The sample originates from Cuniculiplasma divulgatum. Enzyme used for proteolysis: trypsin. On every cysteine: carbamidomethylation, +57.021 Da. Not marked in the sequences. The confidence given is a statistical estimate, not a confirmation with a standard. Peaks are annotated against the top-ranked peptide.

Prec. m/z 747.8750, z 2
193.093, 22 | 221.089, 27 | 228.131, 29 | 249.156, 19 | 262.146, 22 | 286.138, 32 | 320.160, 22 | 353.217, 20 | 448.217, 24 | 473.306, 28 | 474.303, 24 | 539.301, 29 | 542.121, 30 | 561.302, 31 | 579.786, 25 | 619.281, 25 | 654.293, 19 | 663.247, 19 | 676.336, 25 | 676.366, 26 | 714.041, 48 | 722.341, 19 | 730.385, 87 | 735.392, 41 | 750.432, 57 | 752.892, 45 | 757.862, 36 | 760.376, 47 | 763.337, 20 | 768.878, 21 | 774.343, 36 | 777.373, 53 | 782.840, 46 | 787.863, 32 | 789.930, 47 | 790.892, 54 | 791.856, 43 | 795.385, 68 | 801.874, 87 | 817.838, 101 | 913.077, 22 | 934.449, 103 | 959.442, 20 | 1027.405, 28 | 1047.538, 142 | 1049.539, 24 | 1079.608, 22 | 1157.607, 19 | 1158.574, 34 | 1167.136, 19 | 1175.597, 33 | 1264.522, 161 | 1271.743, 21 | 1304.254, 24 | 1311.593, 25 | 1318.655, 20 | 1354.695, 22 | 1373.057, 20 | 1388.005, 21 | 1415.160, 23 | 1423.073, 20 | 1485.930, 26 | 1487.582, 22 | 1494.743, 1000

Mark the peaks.
262.146  y2
474.303  y4
676.366  y6
934.449  y8
1047.538  y9
1175.597  y10
221.089  b2
320.160  b3
448.217  b4
561.302  b5
1158.574  y10-NH3
579.786  y10-NH3(2+)
1494.743  precursor

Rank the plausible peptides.
  GYVQLEESDVLSR (prob. 99%)

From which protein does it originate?
Proteasome subunit beta (psmB, A0A1N5UWX1), residues 191 to 203.

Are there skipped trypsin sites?
It has none.

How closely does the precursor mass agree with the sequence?
theoretical_mz=747.8754; error=-0.5 ppm.

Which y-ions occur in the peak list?
y2, y4, y6, y8, y9 and y10.